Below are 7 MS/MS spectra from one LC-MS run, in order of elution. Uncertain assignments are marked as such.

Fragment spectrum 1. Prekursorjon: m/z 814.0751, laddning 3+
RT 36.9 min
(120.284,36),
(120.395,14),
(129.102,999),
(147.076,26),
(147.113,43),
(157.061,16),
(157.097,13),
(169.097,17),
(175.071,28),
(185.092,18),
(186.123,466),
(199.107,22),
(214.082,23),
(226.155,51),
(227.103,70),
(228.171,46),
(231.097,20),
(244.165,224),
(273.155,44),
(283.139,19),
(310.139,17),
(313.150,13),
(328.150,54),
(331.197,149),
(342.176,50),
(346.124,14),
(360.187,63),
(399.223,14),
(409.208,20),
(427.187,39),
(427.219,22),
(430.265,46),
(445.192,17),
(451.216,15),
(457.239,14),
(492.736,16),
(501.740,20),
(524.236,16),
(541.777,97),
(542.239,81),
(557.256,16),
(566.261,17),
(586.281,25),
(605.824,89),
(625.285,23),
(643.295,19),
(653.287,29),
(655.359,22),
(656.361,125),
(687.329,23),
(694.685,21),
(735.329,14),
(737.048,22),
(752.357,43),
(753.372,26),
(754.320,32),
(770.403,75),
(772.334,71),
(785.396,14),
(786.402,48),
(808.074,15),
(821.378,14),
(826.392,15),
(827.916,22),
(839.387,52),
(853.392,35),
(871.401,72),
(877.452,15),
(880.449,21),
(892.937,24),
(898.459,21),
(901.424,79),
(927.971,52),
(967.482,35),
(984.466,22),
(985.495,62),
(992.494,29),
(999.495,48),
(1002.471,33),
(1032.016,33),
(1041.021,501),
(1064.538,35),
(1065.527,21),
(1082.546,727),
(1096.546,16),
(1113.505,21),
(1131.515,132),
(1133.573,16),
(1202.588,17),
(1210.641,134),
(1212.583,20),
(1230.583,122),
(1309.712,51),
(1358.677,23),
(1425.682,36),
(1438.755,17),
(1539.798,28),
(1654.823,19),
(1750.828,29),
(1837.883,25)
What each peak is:
129.102,y1-H2O
1082.546,y10
1041.021,y19²⁺
186.123,GK internal
244.165,y2
331.197,y3
1210.641,y11
1131.515,b11
656.361,y6
1230.583,b12
541.777,y10²⁺
605.824,y11²⁺
901.424,b9
770.403,y7
227.103,PE internal
360.187,b4
985.495,y9
328.150,PET internal
927.971,y17²⁺
1309.712,y12
226.155,y2-H2O
342.176,b4-H2O
786.402,b8
228.171,VK internal
430.265,y4
273.155,SGK internal
147.113,y1
967.482,y9-H2O
1064.538,y10-H2O
1002.471,b10
1032.016,y19-H2O²⁺
653.287,PSQNPE internal
992.494,y18²⁺
175.071,b2
1539.798,y14
147.076,a2
753.372,y7-NH3
586.281,b6
892.937,b17²⁺
214.082,b3-H2O
687.329,b7
1358.677,b13
427.219,PETV internal
984.466,b10-H2O
827.916,y15²⁺
655.359,y12²⁺
199.107,PE-CO internal
737.048,y20³⁺
898.459,y8
1113.505,b11-H2O
1065.527,y10-NH3
880.449,y8-H2O
501.740,b10²⁺
231.097,ET internal
1212.583,b12-H2O
643.295,PETVDT internal
1654.823,y15
185.092,PS internal
445.192,ETVD internal
1438.755,y13
310.139,PET-H2O internal
1202.588,a12
566.261,b11²⁺
557.256,b11-H2O²⁺
1096.546,y20-NH3²⁺
1133.573,y21²⁺
492.736,b10-H2O²⁺
157.061,b2-H2O
808.074,parent-H2O³⁺
451.216,b9²⁺
877.452,y16²⁺
457.239,b5
346.124,DTE internal
157.097,y3-H2O²⁺
313.150,PSQ internal
Possible sequences: {"SSGKPETVDTEVKPSQNPEVSPK": "almost certain"}
Modifications: none
Elemental formula: C103H170N28O40
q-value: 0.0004
Order not shown by the fragments: P18-E19

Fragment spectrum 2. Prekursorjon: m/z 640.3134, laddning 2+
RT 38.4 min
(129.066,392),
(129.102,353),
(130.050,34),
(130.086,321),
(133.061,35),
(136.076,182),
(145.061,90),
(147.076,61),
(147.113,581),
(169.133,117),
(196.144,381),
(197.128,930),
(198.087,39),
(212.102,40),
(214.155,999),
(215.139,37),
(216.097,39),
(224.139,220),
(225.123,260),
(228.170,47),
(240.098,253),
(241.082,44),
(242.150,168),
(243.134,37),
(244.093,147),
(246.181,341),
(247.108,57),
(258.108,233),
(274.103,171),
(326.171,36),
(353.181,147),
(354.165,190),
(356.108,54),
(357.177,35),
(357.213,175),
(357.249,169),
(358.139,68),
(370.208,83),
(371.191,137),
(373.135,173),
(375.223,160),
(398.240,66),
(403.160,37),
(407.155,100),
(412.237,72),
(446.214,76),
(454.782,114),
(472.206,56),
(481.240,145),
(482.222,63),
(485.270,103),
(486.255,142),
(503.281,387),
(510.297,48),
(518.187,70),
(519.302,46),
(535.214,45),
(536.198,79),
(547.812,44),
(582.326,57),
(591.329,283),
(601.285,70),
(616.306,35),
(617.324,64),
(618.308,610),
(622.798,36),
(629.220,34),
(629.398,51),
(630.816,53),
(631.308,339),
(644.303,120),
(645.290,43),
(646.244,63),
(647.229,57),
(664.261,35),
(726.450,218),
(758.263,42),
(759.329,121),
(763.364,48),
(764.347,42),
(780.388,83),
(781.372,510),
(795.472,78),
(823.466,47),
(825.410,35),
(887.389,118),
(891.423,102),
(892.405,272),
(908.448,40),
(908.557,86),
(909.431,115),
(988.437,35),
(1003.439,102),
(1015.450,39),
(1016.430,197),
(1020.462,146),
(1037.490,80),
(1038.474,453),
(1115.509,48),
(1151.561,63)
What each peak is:
214.155,a2
618.308,y5
147.113,y1
781.372,y6
1038.474,y8
503.281,y4
129.102,y1-H2O
246.181,y2
631.308,parent-H2O²⁺
130.086,y1-NH3
892.405,y7-NH3
225.123,b2-NH3
240.098,EQ-H2O internal
258.108,EQ internal
224.139,b2-H2O
1016.430,b8-H2O
354.165,b3-NH3
136.076,imm Y
357.213,y3-H2O
373.135,N(deam)QE internal
242.150,b2
375.223,y3
353.181,b3-H2O
244.093,N(deam)Q internal
1020.462,y8-H2O
481.240,b4-H2O
486.255,y4-NH3
371.191,b3
759.329,b6-H2O
644.303,b5-H2O
887.389,b7-H2O
909.431,y7
485.270,y4-H2O
891.423,y7-H2O
407.155,QYN(deam) internal
536.198,EQYN(deam) internal
446.214,y7-H2O²⁺
601.285,y5-NH3
482.222,b4-NH3
1151.561,y9
472.206,N(deam)QEV internal
1115.509,b9-H2O
763.364,y6-H2O
228.170,y2-H2O
535.214,QYN(deam)Q internal
645.290,b5-NH3
764.347,y6-NH3
216.097,N(deam)Q-CO internal
243.134,IE internal
215.139,IE-CO internal
357.177,QEV internal
Possible sequences: {"QIEQYN(deam)QEVK": "almost certain"}
Modifications: deamidation on N6
Elemental formula: C55H86N14O21
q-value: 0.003
Order not shown by the fragments: none

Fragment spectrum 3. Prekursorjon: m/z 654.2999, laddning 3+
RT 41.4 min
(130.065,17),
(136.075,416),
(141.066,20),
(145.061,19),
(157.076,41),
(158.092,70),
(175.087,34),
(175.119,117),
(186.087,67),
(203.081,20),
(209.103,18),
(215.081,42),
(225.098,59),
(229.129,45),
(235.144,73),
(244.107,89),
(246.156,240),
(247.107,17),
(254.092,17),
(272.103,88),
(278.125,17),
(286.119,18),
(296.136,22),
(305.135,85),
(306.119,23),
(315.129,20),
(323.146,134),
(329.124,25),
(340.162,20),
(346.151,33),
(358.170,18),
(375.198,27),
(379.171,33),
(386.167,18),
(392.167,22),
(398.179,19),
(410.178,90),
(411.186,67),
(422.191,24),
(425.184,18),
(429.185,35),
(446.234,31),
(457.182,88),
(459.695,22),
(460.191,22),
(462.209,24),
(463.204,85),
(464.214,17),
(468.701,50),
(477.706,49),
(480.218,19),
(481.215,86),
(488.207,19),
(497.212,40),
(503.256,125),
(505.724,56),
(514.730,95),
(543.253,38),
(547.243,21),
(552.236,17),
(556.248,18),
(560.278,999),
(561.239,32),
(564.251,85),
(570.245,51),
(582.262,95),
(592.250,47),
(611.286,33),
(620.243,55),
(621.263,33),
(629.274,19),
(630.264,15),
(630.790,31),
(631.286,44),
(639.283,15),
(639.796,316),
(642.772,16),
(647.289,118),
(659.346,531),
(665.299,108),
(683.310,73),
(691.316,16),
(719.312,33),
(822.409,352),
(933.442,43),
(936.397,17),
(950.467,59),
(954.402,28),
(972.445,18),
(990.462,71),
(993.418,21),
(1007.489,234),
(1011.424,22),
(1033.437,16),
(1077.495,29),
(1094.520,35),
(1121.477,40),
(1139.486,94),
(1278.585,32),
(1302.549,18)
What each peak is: no ion series assigned
Possible sequences: not identified

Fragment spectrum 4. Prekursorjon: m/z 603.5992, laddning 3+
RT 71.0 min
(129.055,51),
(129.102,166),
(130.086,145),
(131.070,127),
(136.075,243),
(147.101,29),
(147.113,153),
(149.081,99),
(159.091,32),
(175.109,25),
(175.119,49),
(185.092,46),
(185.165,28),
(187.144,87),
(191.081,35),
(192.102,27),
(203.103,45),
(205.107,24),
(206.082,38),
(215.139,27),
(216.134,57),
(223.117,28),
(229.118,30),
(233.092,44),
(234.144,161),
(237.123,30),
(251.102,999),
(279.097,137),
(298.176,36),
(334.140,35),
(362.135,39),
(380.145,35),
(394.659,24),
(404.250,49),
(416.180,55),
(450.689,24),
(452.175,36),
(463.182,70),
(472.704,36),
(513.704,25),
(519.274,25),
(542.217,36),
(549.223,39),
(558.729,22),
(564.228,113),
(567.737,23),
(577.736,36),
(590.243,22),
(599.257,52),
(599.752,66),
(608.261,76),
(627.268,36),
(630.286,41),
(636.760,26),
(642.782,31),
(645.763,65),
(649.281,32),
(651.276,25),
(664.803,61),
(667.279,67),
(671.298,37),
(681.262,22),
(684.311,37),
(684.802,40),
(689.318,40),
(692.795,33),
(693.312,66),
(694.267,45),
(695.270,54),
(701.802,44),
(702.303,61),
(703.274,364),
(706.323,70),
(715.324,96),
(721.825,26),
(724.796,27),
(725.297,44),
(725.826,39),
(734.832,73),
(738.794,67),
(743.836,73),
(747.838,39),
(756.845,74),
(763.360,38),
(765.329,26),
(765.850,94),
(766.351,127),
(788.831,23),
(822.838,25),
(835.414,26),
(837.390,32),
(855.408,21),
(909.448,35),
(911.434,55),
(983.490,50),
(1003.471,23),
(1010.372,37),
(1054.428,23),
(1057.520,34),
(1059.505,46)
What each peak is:
251.102,a2
136.075,imm Y
129.102,y1-H2O
234.144,y2
147.113,y1
130.086,y1-NH3
279.097,b2
766.351,y15²⁺ isotope
715.324,y14²⁺
765.850,y15²⁺
187.144,TI-CO internal
608.261,y12²⁺
756.845,y15-H2O²⁺
463.182,b4-H2O
706.323,y14-H2O²⁺
599.752,y12-NH3²⁺
664.803,y13²⁺
216.134,y2-H2O
416.180,TQDA internal
599.257,y12-H2O²⁺
404.250,y4
185.092,TT-H2O internal
203.103,TT internal
362.135,b3-H2O
380.145,b3
215.139,TI internal
519.274,y5
175.109,TT-CO internal
558.729,y11²⁺
Possible sequences: {"DYTTIVGDGTTQDAVSK, carrying a calcium ion in place of two protons (+37.947 Da) at an undetermined site": "highly likely"}

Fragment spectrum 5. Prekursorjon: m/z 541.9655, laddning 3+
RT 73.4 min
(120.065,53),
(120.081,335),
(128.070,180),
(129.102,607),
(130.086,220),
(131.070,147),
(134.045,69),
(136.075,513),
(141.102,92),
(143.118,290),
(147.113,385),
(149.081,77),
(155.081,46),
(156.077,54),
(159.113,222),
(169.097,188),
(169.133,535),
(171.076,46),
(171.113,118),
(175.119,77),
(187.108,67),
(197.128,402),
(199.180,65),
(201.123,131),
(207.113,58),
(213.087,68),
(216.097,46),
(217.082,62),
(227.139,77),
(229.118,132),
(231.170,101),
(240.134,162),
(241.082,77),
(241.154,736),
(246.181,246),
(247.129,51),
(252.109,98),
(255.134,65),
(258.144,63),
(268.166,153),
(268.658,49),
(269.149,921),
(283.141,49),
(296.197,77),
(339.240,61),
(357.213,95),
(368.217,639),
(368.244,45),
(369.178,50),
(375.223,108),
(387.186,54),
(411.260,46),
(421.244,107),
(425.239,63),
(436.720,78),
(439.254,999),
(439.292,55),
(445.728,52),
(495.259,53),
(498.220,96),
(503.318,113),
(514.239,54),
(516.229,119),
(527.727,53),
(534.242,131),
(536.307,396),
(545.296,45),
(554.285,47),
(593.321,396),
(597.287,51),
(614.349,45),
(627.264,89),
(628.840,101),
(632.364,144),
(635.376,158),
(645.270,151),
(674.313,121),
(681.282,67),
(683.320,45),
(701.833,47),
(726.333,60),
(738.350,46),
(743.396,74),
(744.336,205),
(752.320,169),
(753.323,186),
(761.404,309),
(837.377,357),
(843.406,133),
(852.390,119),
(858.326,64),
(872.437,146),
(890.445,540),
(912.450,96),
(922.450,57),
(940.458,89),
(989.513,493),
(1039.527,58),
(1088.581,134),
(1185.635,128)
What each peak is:
439.254,b4
269.149,b2
241.154,a2
368.217,b3
129.102,y1-H2O
890.445,y7
169.133,PV-CO internal
989.513,y8
197.128,PV internal
593.321,y10²⁺
536.307,b5
147.113,y1
761.404,y6
143.118,VA-CO internal
246.181,y2
130.086,y1-NH3
169.097,AP internal
240.134,EK-H2O internal
635.376,b6
268.166,VAP internal
872.437,y7-H2O
632.364,y5
1088.581,y9
229.118,EV internal
201.123,EV-CO internal
1185.635,y10
516.229,EEEK internal
171.113,VA internal
503.318,y4
375.223,y3
421.244,b4-H2O
628.840,y11²⁺
357.213,y3-H2O
141.102,AP-CO internal
436.720,y7-H2O²⁺
296.197,PVV internal
743.396,y6-H2O
258.144,EK internal
425.239,PVVE internal
387.186,EEK internal
495.259,y8²⁺
445.728,y7²⁺
369.178,EEK-H2O internal
554.285,PVVEE internal
411.260,a4
683.320,PVVEEE internal
614.349,y5-H2O
Possible sequences: {"(+26)-LEVAPVVEEEKEVK": "highly likely"}
Modifications: an acetaldehyde adduct on the N-terminus
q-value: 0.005
Order not shown by the fragments: L1-E2

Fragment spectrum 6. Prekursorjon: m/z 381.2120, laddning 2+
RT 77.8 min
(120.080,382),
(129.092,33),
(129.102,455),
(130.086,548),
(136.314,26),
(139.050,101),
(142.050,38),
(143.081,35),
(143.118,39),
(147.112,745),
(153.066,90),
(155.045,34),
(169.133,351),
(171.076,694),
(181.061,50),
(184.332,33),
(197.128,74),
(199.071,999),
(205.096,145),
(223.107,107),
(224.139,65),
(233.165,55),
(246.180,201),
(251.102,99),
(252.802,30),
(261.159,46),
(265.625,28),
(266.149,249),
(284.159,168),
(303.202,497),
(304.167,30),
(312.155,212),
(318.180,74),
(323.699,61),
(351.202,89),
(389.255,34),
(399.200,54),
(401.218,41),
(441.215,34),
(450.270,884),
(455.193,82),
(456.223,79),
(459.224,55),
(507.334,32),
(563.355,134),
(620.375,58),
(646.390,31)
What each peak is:
199.071,b2
450.270,y4
147.112,y1
171.076,a2
130.086,y1-NH3
303.202,y3
129.102,y1-H2O
120.080,imm F
312.155,b3
246.180,y2
284.159,a3
205.096,FG internal
563.355,y5
318.180,GLF internal
620.375,y6
459.224,b4
233.165,LF-CO internal
181.061,b2-H2O
261.159,LF internal
142.050,b1
441.215,b4-H2O
304.167,FGV internal
Possible sequences: {"(+26)-DGLFGVK": "more likely than not"}

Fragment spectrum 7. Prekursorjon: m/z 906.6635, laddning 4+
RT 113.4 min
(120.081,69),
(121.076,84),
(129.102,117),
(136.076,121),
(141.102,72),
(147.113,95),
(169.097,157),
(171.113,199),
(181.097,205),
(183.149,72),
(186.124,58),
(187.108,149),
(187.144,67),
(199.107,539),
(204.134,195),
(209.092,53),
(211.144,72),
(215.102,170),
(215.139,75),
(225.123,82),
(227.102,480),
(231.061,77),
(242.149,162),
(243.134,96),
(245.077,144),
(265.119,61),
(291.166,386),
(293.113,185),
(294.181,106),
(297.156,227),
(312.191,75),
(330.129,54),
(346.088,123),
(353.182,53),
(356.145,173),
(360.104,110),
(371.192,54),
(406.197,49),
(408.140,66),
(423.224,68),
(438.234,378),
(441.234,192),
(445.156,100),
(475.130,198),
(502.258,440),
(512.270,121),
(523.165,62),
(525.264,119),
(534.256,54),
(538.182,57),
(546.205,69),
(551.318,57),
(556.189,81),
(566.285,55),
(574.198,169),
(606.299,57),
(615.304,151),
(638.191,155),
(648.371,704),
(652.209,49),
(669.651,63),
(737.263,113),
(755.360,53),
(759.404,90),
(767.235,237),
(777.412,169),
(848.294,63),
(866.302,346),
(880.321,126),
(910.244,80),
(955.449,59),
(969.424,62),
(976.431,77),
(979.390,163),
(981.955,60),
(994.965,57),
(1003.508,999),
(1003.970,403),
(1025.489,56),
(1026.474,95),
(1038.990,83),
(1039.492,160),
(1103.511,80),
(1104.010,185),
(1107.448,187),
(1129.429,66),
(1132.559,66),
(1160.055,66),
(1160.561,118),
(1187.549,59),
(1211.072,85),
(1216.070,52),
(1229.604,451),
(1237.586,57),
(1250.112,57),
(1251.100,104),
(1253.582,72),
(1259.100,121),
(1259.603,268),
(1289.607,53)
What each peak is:
1003.508,y9
648.371,y6
199.107,PT internal
227.102,PE internal
1229.604,y11
502.258,y9²⁺
291.166,y3
438.234,y4
866.302,b7
1259.603,y23²⁺ isotope
297.156,PAQ internal
181.097,PT-H2O internal
171.113,PT-CO internal
475.130,DDDE internal
204.134,y2
441.234,PTIE internal
1107.448,b9
293.113,EY internal
1104.010,y20²⁺ isotope
356.145,EPE internal
215.102,b2
777.412,y7
574.198,b5
979.390,b8
242.149,LQ internal
1039.492,y19²⁺ isotope
169.097,AP internal
615.304,y11²⁺
187.108,a2
245.077,DE internal
346.088,DDD internal
1259.100,y23²⁺
512.270,PTIEA internal
136.076,imm Y
1160.561,y21²⁺ isotope
129.102,y1-H2O
737.263,b6
360.104,DDE internal
294.181,PTI-H2O internal
445.156,b4
243.134,EL internal
147.113,y1
759.404,y7-H2O
1038.990,y19²⁺
225.123,EL-H2O internal
556.189,b5-H2O
1103.511,y20²⁺
231.061,DD internal
215.139,TI internal
312.191,PTI internal
141.102,AP-CO internal
183.149,PI-CO internal
211.144,PI internal
120.081,imm F
546.205,a5
187.144,TI-CO internal
408.140,DEY internal
1160.055,y21²⁺
1132.559,y10
848.294,b7-H2O
523.165,DDEY internal
265.119,EY-CO internal
186.124,y2-H2O
606.299,y11-H2O²⁺
551.318,y5
994.965,y18-NH3²⁺
566.285,PEEPI internal
330.129,b3
534.256,YELQ internal
371.192,ELQ internal
209.092,PE-H2O internal
353.182,ELQ-H2O internal
406.197,YEL internal
Possible sequences: {"VDDDEYELQPTIEAPAQLDETPEPEEPIFSGK with a sodium ion in place of a proton (+21.982 Da); the site is not settled": "highly likely"}

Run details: Biological source: Marchantia polymorpha. Protease for the digest: trypsin. Tandem mass spectra were obtained on Orbitrap Exploris 480 by means of HCD fragmentation.